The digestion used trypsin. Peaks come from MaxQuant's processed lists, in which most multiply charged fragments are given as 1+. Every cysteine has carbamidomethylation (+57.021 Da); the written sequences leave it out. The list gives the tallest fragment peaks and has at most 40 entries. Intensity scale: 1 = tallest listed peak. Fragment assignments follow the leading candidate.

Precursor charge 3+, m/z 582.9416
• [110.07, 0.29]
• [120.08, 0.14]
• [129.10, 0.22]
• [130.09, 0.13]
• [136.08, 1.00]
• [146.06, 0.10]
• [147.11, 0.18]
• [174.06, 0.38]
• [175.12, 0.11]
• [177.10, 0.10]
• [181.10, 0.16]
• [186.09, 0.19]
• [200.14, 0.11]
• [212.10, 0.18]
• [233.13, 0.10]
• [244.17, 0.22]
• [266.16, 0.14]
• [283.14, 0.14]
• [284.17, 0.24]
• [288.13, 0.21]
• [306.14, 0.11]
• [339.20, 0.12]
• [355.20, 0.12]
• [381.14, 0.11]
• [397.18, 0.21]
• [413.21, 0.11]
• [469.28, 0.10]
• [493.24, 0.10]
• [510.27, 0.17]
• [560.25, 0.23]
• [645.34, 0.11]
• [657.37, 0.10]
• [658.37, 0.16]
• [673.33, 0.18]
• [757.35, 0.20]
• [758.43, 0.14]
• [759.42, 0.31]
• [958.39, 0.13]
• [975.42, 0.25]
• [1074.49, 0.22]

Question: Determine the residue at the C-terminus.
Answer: Residue: lysine (K).

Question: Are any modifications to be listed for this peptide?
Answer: Affirmative: dioxidation on W8.

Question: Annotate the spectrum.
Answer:
  147.11 y1
  284.17 y2
  413.21 y3
  757.35 y6
  975.42 y7
  1074.49 y8
  560.25 b5
  673.33 b6
  129.10 y1-H2O
  130.09 y1-NH3
  266.16 y2-H2O
  958.39 y7-NH3
  233.13 a2
  645.34 a6
  186.09 int(NA)
  212.10 int(PN)
  283.14 int(PNA)
  397.18 int(PNAN)
  510.27 int(PNANI)
  110.07 immonium H
  136.08 immonium Y

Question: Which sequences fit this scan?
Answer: YPNANIVW(diox)SQEEHK (90%)

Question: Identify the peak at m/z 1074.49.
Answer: The ion y8 accounts for m/z 1074.49: the last 8 residues (VWSQEEHK), charge 1+.

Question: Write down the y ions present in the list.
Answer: y1, y2, y3, y6, y7 and y8.

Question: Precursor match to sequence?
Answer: We calculate m/z 582.9409, so the error is +1.2 ppm.

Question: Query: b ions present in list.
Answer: b5 and b6.